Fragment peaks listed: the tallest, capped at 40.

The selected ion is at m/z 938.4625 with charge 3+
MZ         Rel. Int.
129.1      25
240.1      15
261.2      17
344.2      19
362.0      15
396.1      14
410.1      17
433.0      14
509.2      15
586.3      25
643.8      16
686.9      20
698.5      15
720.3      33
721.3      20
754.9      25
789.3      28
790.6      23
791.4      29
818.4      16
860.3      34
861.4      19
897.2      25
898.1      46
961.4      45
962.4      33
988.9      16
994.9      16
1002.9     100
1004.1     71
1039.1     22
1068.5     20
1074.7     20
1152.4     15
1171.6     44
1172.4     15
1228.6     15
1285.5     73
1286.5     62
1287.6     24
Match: STSTPYTAPGGPPTNVGGPITANSEQVGR
How sure: probable, 90%
Modified residues: none
Monoisotopic mass: 2812.3628 Da
Matched intensity: 55%
Bond coverage: 9 of 28
Labelled peaks:
586.3 y11 2+
720.3 b7-H2O
721.3 b7-H2O 13C
789.3 y7
791.4 y16-H2O 2+ or b8-H2O
860.3 y8
861.4 y8 13C
897.2 y18 2+
961.4 y9
962.4 y9 13C
1002.9 y21 2+
1074.7 y10
1171.6 y11
1172.4 y11 13C
1228.6 y12
1285.5 y13
1286.5 y13 13C

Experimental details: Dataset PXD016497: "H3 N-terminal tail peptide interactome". Organism: Xenopus laevis. For digestion, trypsin was used. Run on Orbitrap Fusion, fragmented with HCD. MS2 resolution: low (0.5 m/z tolerance).